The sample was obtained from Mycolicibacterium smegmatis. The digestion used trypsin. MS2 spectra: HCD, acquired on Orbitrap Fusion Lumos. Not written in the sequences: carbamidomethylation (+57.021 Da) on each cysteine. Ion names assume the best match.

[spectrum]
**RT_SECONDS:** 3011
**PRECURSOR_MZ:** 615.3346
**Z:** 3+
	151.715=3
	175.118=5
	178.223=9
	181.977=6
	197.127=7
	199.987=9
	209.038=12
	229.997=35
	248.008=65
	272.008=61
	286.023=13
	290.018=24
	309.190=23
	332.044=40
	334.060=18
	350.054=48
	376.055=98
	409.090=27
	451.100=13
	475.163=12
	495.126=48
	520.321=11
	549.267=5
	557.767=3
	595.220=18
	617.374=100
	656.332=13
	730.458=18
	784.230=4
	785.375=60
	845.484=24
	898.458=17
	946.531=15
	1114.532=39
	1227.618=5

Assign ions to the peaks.
y1 at 175.118, y5 2+ at 309.190, y4 at 520.321, b10 2+ at 557.767, y5 at 617.374, b6 at 656.332, y6 at 730.458, b7 at 785.375, y7 at 845.484, b8 at 898.458, y8 at 946.531, b10 at 1114.532, b11 at 1227.618

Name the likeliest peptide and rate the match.
AAEREVEITDLPVFVR
Est. probability: 0.99

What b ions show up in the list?
b6, b7, b8, b10 and b11.

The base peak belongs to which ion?
The annotation at m/z 617.374 is y5, which stands for the last 5 residues (PVFVR), charge 1+.